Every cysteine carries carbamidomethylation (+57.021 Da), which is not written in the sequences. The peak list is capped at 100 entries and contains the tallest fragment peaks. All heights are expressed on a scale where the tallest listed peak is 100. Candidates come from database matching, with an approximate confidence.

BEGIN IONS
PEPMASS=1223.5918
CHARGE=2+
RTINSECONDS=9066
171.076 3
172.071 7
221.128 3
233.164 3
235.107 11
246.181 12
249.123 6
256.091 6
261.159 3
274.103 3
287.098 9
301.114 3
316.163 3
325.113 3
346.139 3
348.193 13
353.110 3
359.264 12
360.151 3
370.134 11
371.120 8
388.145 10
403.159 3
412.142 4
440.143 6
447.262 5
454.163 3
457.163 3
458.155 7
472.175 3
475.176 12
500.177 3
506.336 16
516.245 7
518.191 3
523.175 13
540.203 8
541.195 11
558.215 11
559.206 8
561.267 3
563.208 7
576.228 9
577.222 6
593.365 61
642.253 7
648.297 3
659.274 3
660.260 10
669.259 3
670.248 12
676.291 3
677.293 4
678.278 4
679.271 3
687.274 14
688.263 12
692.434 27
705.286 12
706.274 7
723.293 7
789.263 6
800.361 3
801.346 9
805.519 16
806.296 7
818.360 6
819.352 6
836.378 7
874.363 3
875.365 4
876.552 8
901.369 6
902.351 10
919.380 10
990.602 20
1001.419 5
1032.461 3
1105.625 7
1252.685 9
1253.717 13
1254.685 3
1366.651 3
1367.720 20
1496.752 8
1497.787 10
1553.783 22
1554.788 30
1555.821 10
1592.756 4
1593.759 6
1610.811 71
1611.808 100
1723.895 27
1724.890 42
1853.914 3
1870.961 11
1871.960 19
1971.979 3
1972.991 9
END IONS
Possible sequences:
1) STNGDTFLGGEDFDNALVSFLVK [0.99]
PTMs: none
Elemental formula: C109H164N26O38
Mass error: -0.4 ppm
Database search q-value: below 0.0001
Protein match: DnaK (MEDL_37204, A0A8S3T4L3)
Position in protein: 264-286
Neutral mass: 2445.169 Da
Order not fixed by the main ion series: S1-G4, V22-K23
Identified fragments: y2 +VK at 246.181, y3 +L at 359.264, y4 +F at 506.336, y5 +S at 593.365, y6 +V at 692.434, y7 +L at 805.519, y8 +A at 876.552, y9 +N at 990.602, y10 +D at 1105.625, y11 +F at 1252.685, y12 +D at 1367.720, y13 +E at 1496.752, y14 +G at 1553.783, y15 +G at 1610.811, y16 +L at 1723.895, y17 +F at 1870.961, y18 +T at 1971.979, b4 at 360.151, b5 +D at 475.176, b6 +T at 576.228, b7 +F at 723.293, b8 +L at 836.378, y15-17 at 1593.759, y17-17 at 1853.914, b2-18 at 171.076, b5-18 at 457.163, b5-17 at 458.155, b6-18 at 558.215, b6-17 at 559.206, b7-18 at 705.286, b7-17 at 706.274, b8-18 at 818.360, b8-17 at 819.352, int. NG at 172.071, int. TF-28 at 221.128, int. FL-28 at 233.164, int. SF at 235.107, int. TF at 249.123, int. GDT-18 at 256.091, int. FL at 261.159, int. GDT at 274.103, int. NGD at 287.098, int. DNA at 301.114, int. SFL at 348.193, int. TNGD at 388.145, int. LVSF at 447.262, y14 isotope at 1554.788, y15 isotope at 1611.808, y16 isotope at 1724.890, y17 isotope at 1871.960

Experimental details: The sample is from Mytilus edulis. The sample: material: digestive gland mitochondria; extract: phosphoprotein enrichment; treatment: hypoxia-reoxygenation (10 min anoxia, 15 min reoxygenation). The proteins underwent trypsin digestion. Acquisition was done on Q Exactive.